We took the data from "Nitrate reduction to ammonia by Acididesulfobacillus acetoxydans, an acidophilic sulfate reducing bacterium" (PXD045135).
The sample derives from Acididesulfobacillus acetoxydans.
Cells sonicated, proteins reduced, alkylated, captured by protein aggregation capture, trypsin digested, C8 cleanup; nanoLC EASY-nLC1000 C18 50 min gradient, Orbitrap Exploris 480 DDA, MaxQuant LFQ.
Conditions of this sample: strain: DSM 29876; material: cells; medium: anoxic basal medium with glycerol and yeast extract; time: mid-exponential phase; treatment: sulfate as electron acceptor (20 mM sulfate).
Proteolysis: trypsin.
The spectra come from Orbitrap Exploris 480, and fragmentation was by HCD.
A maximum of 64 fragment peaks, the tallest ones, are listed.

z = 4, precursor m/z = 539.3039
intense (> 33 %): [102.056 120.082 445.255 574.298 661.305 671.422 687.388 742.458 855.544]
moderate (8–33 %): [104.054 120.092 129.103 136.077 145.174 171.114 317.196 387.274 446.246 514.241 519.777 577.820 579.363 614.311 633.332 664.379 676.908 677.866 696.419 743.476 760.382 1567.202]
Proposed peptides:
1. GAEEKVKALDIAEILEQARA (prob. 0.90)
Modifications: none
Intensity explained: 35%
Backbone bonds with an ion: 7 of 19
Protein: CoB--CoM heterodisulfide reductase iron-sulfur subunit D (DEACI_0461, A0A8S0WE39)
Residues: 669-688
Species: Acididesulfobacillus acetoxydans
Peak assignments: 317.20 is y3 | 445.26 is y4 | 574.30 is y5 | 687.39 is y6 | 614.31 is b6 | 577.82 is b11²⁺ | 677.87 is b13²⁺ | 102.06 is imm(E)